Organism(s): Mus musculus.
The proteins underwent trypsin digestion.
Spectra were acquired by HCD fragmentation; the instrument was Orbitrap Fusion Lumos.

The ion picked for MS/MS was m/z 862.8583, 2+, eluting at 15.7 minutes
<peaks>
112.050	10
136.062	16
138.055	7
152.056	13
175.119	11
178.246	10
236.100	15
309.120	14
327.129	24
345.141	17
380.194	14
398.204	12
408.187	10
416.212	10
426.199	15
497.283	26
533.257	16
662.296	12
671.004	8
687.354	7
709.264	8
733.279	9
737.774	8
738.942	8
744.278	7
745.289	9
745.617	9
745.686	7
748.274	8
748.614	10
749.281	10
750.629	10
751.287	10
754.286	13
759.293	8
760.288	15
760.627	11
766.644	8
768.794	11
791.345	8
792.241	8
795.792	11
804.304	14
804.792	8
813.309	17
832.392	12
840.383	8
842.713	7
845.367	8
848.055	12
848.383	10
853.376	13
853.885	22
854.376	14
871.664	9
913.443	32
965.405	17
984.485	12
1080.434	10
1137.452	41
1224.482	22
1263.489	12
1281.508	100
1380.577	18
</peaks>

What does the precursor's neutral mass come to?
1723.702 Da. Working: subtract the proton mass 1.00728 from the m/z, then multiply by 2.

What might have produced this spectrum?
EGGTVGSGDSSEEGEAEK [very strong]

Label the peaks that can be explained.
y5 = 533.26, y6 = 662.30, y7 = 791.35, y9 = 965.41, y10 = 1080.43, y11 = 1137.45, y12 = 1224.48, y13 = 1281.51, y14 = 1380.58, b4 = 345.14, y13-H2O = 1263.49, b4-H2O = 327.13, b5-H2O = 426.20

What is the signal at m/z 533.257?
At m/z 533.257: y5, corresponding to the last 5 residues (GEAEK), charge 1+.

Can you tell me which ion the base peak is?
Ion y13 is the peak at m/z 1281.508: the last 13 residues (GSGDSSEEGEAEK), charge 1+.

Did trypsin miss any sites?
None.